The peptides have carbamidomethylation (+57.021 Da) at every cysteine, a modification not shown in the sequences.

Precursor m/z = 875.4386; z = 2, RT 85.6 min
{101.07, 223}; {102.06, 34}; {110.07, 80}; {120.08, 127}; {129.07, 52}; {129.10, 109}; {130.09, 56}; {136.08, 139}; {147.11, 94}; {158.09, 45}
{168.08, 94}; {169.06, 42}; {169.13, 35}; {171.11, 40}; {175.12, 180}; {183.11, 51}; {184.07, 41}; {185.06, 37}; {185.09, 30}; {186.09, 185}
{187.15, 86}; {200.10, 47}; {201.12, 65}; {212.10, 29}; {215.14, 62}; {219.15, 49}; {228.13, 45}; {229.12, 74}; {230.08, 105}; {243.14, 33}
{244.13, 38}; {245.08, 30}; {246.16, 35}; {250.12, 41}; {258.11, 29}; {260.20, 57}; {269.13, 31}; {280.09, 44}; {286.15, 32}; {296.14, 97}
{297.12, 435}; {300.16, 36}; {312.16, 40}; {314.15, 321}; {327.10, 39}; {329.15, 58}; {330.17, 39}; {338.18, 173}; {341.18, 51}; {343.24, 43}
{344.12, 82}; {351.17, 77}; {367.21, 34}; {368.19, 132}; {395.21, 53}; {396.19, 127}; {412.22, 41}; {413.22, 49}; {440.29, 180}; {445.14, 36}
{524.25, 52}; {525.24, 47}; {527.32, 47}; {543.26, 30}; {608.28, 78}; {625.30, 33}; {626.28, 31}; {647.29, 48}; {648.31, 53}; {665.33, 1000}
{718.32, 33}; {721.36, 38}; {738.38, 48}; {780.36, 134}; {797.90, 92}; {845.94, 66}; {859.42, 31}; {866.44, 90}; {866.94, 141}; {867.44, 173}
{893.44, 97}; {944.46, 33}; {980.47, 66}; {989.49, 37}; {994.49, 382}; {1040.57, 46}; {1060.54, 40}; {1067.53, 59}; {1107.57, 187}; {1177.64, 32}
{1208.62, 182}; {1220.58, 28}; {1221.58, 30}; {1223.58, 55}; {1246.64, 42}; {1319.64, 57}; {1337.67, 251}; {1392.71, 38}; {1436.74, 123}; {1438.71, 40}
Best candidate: QGQVETITIDPTEYR, 99%
Formula: C75H120N20O28 | Calculated mass: 1748.8581 Da | Precursor mass error: +2.6 ppm | Bond coverage: 11 of 14 | Taxon: Candida albicans
Peak identities:
101.07,a(1)
102.06,immonium E
136.08,immonium Y
158.09,a(2)
168.08,b(2)-H2O
169.06,b(2)-NH3
175.12,y(1)
186.09,b(2)
187.15,int(TI-CO)
201.12,int(VE-CO)
215.14,int(TI)
228.13,int(QV)
229.12,int(VE)
286.15,a(3)
296.14,b(3)-H2O
297.12,b(3)-NH3
312.16,int(VET-H2O)
314.15,b(3)
330.17,int(VET)
338.18,y(2)
395.21,b(4)-H2O
396.19,b(4)-NH3
413.22,b(4)
524.25,b(5)-H2O
525.24,b(5)-NH3
625.30,b(6)-H2O
626.28,b(6)-NH3
648.31,y(5)-NH3
665.33,y(5)
738.38,b(7)-H2O
780.36,y(6)
866.44,precursor-H2O^2
866.94,precursor-H2O^2+i
893.44,y(7)
994.49,y(8)
1107.57,y(9)
1208.62,y(10)
1337.67,y(11)
1436.74,y(12)

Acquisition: Derived from Candida albicans. Sample conditions: material: isolated mitochondria; extract: FASP trypsin digest. Protein digestion was performed with trypsin. Fragmentation by HCD; spectra measured on LTQ Orbitrap Elite.